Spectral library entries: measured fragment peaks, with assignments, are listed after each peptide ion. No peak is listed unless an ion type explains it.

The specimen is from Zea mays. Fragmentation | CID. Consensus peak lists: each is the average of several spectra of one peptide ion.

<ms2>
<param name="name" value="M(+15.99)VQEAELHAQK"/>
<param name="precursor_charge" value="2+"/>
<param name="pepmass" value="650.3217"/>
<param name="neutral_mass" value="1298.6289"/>
<mass>219.113 247.107 346.202 375.164 483.259 504.204 518.256 518.751 527.262 575.240 576.795 596.341 618.313 641.303 641.797 704.280 725.383 753.364 796.418 817.366 925.458 954.418 1025.458 1035.505 1036.494 1053.516 1152.586 1153.517</mass>
<I>0.275 0.133 0.205 0.302 0.395 0.208 0.121 0.292 0.219 0.111 0.094 0.363 0.730 0.131 0.154 0.165 0.412 0.072 0.745 0.109 0.920 0.133 0.110 0.157 0.415 1.000 0.121 0.090</I>
<assignment>"a2" "b2" "y3" "b3" "y4" "b4" "y9-H2O²⁺" "y9-NH3²⁺" "y9²⁺" "b5" "y10²⁺" "y5" "p-CH4SO²⁺" "p-H2O²⁺" "p-NH3²⁺" "b6" "y6" "b7-CH4SO" "y7" "b7" "y8" "b8" "b9" "y9-H2O" "y9-NH3" "y9" "y10" "b10"</assignment>
</ms2>
Conf.: 0.99

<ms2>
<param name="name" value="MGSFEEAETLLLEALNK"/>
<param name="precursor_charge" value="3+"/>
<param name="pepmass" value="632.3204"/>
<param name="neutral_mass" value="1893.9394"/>
<mass>261.148 374.231 428.243 445.269 477.188 552.207 574.309 681.243 687.395 724.286 734.263 752.278 800.477 881.326 913.562 964.356 982.367 1014.604 1077.449 1078.443 1095.455 1208.536</mass>
<I>0.110 0.079 0.055 0.214 0.087 0.127 0.552 0.152 1.000 0.070 0.078 0.164 0.683 0.145 0.143 0.258 0.212 0.123 0.117 0.138 0.095 0.063</I>
<assignment>"y2" "y3" "y4-NH3" "y4" "int(FEEA)" "b5" "y5" "b6" "y6" "a7" "b7-H2O" "b7" "y7" "b8" "y8" "b9-H2O" "b9" "y9" "b10-H2O" "b10-H2O isotope" "b10" "b11"</assignment>
</ms2>
Conf.: 0.99